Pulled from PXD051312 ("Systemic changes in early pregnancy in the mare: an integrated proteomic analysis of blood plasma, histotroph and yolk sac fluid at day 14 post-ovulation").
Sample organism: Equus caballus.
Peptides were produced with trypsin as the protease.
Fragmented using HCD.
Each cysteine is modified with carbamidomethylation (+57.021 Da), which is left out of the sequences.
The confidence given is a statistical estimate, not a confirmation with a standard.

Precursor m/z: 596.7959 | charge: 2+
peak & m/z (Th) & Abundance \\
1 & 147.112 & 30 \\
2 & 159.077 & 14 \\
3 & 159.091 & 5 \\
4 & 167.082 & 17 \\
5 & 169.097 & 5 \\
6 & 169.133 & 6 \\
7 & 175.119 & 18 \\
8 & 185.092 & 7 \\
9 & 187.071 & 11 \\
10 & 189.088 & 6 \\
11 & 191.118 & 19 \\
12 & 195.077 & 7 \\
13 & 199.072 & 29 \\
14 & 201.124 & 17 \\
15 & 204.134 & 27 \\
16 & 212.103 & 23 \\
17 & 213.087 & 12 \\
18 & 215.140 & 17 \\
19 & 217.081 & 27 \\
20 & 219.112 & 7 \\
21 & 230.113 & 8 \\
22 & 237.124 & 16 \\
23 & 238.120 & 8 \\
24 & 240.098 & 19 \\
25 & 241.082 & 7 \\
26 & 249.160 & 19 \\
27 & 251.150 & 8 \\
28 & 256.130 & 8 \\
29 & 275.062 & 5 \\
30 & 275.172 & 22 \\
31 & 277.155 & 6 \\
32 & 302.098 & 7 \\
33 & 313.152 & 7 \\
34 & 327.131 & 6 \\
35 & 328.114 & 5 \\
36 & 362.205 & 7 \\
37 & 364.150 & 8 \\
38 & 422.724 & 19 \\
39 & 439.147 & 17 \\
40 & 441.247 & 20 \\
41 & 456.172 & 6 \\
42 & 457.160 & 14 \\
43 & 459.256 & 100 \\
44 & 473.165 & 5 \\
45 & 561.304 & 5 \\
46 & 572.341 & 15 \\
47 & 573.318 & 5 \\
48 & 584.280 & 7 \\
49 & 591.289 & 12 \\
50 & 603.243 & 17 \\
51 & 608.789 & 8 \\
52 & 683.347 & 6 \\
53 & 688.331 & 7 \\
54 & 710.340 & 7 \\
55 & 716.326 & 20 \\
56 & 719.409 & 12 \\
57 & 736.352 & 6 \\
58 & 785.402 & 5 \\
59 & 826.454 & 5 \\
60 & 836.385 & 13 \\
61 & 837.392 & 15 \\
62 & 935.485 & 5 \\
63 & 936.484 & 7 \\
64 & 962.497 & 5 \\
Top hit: QESEFLPSAGK (almost certain, 99%)
Formula: C52H81N13O19
Theoretical neutral mass: 1191.5772 Da
Explained intensity: 56%
Cleavages seen: 8 of 10
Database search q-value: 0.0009
Organism: Equus caballus
Ions assigned:
- y5, 459.256
- y1, 147.112
- ES-H2O internal, 199.072
- ES internal, 217.081
- y2, 204.134
- y3, 275.172
- b6-H2O, 716.326
- y5-H2O, 441.247
- b2-H2O, 240.098
- PS-H2O internal, 167.082
- b5-H2O, 603.243
- y6, 572.341
- SA internal, 159.077
- b4-NH3, 457.160
- y7, 719.409
- PSA internal, 256.130
- a2, 230.113
- PSA-H2O internal, 238.120
- SEF internal, 364.150
- y4, 362.205
- b2-NH3, 241.082
- PS internal, 185.092
- PSAG internal, 313.152
- ES-CO internal, 189.088
- b3-H2O, 327.131
- b4-H2O, 456.172
- b3-NH3, 328.114
- y9, 935.485